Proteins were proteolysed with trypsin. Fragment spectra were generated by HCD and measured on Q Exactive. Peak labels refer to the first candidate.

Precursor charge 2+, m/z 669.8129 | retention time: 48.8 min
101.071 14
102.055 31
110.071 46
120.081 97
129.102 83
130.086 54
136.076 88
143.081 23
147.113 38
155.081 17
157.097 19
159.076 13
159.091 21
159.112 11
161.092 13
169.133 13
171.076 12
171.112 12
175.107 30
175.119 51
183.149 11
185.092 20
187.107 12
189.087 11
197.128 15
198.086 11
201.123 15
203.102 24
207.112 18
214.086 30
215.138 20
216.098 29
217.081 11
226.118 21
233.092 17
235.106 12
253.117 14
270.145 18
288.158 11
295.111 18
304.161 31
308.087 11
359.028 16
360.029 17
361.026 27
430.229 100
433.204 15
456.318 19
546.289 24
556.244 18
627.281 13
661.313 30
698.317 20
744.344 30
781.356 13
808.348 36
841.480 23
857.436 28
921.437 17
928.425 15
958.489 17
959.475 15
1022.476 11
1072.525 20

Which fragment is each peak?
- y1, 175.119
- y2, 304.161
- y3, 433.204
- y4, 546.289
- y5, 661.313
- y6, 808.348
- y7, 921.437
- y8, 1022.476
- b2, 203.102
- y7-CH4SO, 857.436
- y8-CH4SO, 958.489
- y9-CH4SO, 1072.525
- b2-H2O, 185.092
- a2, 175.107
- imm. E, 102.055

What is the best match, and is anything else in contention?
TTNTLM[Oxidation]DLEER
Confidence: confident, 99%

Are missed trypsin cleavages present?
None present.

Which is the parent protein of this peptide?
Aluminum tubes, isoform G (alt, Q960Y8), residues 834 to 844.

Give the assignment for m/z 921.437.
The signal at m/z 921.437 is annotated y7: the last 7 residues (LMDLEER), charge 1+.